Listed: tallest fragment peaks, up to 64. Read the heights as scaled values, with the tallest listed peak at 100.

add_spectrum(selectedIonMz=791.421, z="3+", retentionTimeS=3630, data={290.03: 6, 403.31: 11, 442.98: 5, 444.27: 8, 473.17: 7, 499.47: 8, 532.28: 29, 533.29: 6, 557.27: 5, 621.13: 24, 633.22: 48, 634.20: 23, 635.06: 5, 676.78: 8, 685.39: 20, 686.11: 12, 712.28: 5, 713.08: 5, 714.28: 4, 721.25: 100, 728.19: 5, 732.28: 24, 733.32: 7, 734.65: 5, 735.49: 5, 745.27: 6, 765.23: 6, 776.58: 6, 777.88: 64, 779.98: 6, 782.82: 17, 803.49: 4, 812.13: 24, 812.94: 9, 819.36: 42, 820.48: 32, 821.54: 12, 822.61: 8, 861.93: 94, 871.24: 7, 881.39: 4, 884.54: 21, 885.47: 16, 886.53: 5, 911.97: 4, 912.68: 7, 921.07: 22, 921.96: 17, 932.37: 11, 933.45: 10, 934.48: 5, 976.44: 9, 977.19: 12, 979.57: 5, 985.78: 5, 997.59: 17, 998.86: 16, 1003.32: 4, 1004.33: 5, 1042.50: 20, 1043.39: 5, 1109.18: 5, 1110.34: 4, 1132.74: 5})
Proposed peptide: [TMT6plex]-ALAQDGVINEEALSVTELDR, 99%
Mods: a TMT 6/10/11-plex tag on the N-terminus; Formula: C98[13C]4H171N26[15N]O37; Calculated monoisotopic mass: 2371.2434 Da; Intensity explained: 56%; Protein's organism: Homo sapiens; Order not shown by the fragments: A1-V7, N9-E10, D19-R20
Peak labels: 290.03 [y2], 403.31 [y3], 532.28 [y4], 533.29 [y4 13C], 621.13 [b10^2+], 633.22 [y5], 634.20 [y5 13C], 685.39 [b11^2+], 721.25 [b12^2+], 732.28 [y6], 733.32 [y6 13C], 777.88 [b13^2+], 812.13 [b14-18^2+], 819.36 [y7], 884.54 [b7], 921.07 [b16^2+], 932.37 [y8], 976.44 [b17-18^2+], 979.57 [b8-18], 997.59 [b8], 1042.50 [b18^2+], 1132.74 [y10]

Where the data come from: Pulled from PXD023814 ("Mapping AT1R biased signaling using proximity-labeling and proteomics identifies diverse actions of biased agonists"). The sample is from Homo sapiens. Conditions of this sample: material: cells (streptavidin-enriched proximity-labeled proteins); genotype: doxycycline-inducible AT1R-APEX overexpression; extract: biotin-streptavidin enrichment; method: TMT multiplexed labeling, Orbitrap. Cleavage enzyme: trypsin. Fragmentation = CID. Expect fragment mass errors of up to 0.5 m/z.